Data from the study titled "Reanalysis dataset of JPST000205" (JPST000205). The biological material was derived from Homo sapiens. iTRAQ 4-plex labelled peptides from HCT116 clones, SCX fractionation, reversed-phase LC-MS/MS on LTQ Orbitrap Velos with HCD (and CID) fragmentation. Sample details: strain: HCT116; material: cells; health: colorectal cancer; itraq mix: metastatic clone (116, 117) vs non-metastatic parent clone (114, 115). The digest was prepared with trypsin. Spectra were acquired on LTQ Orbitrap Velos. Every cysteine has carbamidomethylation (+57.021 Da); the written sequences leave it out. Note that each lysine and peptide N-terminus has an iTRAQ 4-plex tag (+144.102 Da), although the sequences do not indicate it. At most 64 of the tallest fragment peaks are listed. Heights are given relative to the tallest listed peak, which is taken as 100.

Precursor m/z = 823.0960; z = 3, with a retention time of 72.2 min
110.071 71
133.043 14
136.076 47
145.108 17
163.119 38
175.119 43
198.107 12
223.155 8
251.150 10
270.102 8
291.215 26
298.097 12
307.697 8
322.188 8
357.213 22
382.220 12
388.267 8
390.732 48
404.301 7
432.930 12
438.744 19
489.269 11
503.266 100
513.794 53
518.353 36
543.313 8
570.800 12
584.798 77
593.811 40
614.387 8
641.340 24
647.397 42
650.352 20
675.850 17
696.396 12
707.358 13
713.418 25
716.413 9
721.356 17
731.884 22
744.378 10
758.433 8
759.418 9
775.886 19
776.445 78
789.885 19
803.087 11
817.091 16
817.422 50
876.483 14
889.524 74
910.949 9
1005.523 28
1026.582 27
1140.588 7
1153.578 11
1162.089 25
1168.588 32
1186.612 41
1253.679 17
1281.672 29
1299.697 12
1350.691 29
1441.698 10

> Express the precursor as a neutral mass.
Applying (m/z − 1.00728) × 3 yields 2466.266 Da.

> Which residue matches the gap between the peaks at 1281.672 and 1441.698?
Difference 160.026, in line with cysteine (C) with carbamidomethylation (residue mass 160.031).

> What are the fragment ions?
175.119 y1 | 518.353 y3 | 647.397 y4 | 776.445 y5 | 889.524 y6 | 1026.582 y7 | 513.794 y7^2+ | 1186.612 y8 | 593.811 y8^2+ | 1299.697 y9 | 650.352 y9^2+ | 731.884 y10^2+ | 543.313 b3 | 713.418 b5 | 357.213 b5^2+ | 876.483 b6 | 438.744 b6^2+ | 1005.523 b7 | 503.266 b7^2+ | 1168.588 b8 | 584.798 b8^2+ | 1281.672 b9 | 641.340 b9^2+ | 1441.698 b10 | 721.356 b10^2+ | 789.885 b11^2+ | 910.949 b13^2+ | 758.433 y5-H2O | 759.418 y5-NH3 | 696.396 b5-NH3 | 1140.588 a8 | 1253.679 a9 | 817.091 p-H2O^3+ | 817.422 p-NH3^3+ | 223.155 internal HL-CO | 251.150 internal HL | 270.102 internal CH-CO | 298.097 internal CH | 110.071 immonium H | 133.043 immonium C(cam) | 136.076 immonium Y | 145.108 cleaved tag

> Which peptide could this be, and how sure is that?
RQNVAYEYLCHLEEAKR
Est. probability: 99%
Other candidates: -